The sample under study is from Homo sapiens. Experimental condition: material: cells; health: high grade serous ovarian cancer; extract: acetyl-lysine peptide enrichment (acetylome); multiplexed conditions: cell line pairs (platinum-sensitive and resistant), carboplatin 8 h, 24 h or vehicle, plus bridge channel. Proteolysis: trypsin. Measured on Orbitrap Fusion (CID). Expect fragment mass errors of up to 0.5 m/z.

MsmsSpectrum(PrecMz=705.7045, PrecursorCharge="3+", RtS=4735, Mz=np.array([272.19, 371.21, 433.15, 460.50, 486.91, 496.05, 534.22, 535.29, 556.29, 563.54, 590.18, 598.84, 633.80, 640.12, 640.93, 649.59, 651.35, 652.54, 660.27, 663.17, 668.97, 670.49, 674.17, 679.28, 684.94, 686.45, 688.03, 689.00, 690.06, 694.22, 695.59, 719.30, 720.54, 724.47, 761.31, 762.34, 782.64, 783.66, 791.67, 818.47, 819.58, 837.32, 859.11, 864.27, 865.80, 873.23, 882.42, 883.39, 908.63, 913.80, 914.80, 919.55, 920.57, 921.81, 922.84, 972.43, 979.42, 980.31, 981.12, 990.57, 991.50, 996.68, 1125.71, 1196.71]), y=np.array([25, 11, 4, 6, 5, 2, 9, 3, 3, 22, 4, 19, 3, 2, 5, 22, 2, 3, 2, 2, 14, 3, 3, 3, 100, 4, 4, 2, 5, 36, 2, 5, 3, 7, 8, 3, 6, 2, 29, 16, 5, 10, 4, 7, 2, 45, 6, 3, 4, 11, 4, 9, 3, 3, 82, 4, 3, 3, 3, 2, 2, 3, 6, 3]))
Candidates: {"(+229.16)-INVYYNEATGGK(+42.01)YVPR": 0.99}
Modified residues: a TMT 6/10/11-plex tag on the N-terminus and acetylation on K12
Matched intensity: 58%
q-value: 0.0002
Measured neutral mass: 2114.092 Da
Order taken from the database: I1-V3, G11-K12, P15-R16
Marked peaks: 272.19 y2, 371.21 y3, 534.22 y4, 535.29 y4 isotope, 556.29 b3, 563.54 b7^2+, 598.84 b8^2+, 649.59 b9^2+, 668.97 b10-H2O^2+, 719.30 b4, 761.31 y6, 762.34 y6 isotope, 791.67 b12^2+, 818.47 y7, 819.58 y7 isotope, 873.23 b13^2+, 882.42 b5, 883.39 b5 isotope, 913.80 b14-H2O^2+ or b14-NH3^2+, 919.55 y8, 920.57 y8 isotope, 922.84 b14^2+, 990.57 y9, 996.68 b6, 1125.71 b7, 1196.71 b8